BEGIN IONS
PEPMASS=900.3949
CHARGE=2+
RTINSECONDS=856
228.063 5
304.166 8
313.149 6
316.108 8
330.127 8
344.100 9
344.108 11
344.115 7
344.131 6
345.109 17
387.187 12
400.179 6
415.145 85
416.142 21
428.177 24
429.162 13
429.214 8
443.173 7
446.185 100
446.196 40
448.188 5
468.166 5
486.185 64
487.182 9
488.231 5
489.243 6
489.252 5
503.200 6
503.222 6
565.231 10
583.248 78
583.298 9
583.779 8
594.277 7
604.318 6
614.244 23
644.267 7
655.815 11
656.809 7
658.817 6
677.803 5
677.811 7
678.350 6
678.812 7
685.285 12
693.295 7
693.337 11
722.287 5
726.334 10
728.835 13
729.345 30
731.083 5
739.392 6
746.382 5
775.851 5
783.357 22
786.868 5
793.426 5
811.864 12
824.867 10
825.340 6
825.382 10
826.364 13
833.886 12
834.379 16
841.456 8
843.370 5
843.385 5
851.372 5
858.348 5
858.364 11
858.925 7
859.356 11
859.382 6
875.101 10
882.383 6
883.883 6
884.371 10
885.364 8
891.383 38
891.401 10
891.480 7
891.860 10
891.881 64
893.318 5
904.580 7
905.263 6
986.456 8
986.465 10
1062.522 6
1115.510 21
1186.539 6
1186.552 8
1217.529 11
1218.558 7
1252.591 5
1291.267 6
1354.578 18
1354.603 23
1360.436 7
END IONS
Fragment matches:
446.185 y4
583.248 y5 +H
858.364 y7 +FQ
986.465 y8 +K
1115.510 y9 +E
1186.552 y10 +A
693.337 y12++ +AQ
728.835 y13++ +A
344.108 b3 +(+42.01)-GED
415.145 b4 +A
486.185 b5 +A
614.244 b6 +Q
685.285 b7 +A
1217.529 b11
1354.603 b12 +H
677.803 b12++
726.334 b13++ +P
783.357 b14++ +N
833.886 b15++ +T
428.177 y4-H2O
429.162 y4-NH3
565.231 y5-H2O
693.295 y6-H2O
468.166 b5-H2O
824.867 b15-H2O++
316.108 a3
891.383 precursor-H2O++
891.881 precursor-NH3++
313.149 int PNT
Potential peptides: {"(+42.01)-GEDAAQAEKFQHPNTD": "99%"}
Error: -0.3 ppm
Matched intensity: 54%
Cleavages seen: 12 of 15
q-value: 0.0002
Protein's organism: Mus musculus
Measured neutral mass: 1798.775 Da
Residues whose order the peaks leave open: G1-D3, F10-Q11

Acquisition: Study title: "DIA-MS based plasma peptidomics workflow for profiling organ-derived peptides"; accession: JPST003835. The sample material stems from Mus musculus. Sample conditions: material: kidney; extract: endogenous peptide extract. The peptides went into the measurement without being digested by a protease. Acquisition was done on timsTOF HT.